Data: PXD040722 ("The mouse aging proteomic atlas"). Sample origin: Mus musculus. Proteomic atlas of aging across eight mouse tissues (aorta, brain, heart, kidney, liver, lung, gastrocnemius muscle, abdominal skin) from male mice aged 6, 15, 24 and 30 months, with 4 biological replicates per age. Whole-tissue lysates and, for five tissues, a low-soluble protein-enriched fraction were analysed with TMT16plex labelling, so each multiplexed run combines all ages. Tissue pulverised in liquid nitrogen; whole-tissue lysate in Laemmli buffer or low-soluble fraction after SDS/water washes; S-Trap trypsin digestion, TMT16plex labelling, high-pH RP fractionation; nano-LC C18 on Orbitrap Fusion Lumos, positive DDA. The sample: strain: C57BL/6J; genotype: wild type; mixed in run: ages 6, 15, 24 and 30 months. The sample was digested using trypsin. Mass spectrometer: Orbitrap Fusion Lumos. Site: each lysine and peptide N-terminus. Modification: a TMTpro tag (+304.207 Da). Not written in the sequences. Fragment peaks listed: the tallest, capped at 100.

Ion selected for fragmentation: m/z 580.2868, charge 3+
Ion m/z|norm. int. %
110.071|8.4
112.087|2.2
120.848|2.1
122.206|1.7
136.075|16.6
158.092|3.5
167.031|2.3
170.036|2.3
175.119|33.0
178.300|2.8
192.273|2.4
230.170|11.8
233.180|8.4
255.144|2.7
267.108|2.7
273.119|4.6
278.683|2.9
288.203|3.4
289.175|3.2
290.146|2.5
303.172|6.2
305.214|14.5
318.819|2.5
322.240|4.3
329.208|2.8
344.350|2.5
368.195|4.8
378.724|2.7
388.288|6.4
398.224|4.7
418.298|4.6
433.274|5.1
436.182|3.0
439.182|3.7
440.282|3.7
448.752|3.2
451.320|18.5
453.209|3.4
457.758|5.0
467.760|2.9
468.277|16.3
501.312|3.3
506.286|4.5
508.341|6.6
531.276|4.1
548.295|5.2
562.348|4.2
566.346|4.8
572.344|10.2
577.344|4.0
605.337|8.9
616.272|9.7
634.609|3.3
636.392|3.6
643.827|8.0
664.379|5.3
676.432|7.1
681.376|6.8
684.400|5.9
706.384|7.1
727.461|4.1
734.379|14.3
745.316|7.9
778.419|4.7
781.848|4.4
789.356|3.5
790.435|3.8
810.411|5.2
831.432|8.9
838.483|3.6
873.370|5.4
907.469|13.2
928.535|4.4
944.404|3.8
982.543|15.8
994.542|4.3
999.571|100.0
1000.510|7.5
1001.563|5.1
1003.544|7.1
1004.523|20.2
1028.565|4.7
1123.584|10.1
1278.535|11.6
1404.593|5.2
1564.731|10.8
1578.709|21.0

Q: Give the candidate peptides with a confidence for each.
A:
- RGYNAQEYYDR (99%)

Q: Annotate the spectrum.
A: immonium R-NH3 112.09, immonium Y 136.08, y1-NH3 158.09, y1 175.12, y2-NH3 273.12, y2 290.15, tag ion 305.21, b4++ 398.22, y3-NH3 436.18, y3 453.21, b2-NH3 501.31, y4 616.27, b8++ 643.83, b3-NH3 664.38, y5 745.32, b4-NH3 778.42, y6 873.37, y7 944.40, b6 994.54, b7 1123.58, y10 1278.54, b10 1564.73

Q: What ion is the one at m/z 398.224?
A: m/z 398.224 is b4++: the first 4 residues (RGYN), charge 2+.

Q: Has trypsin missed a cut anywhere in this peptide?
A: 1 (after R1).

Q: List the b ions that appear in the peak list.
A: b4, b6, b7, b8 and b10.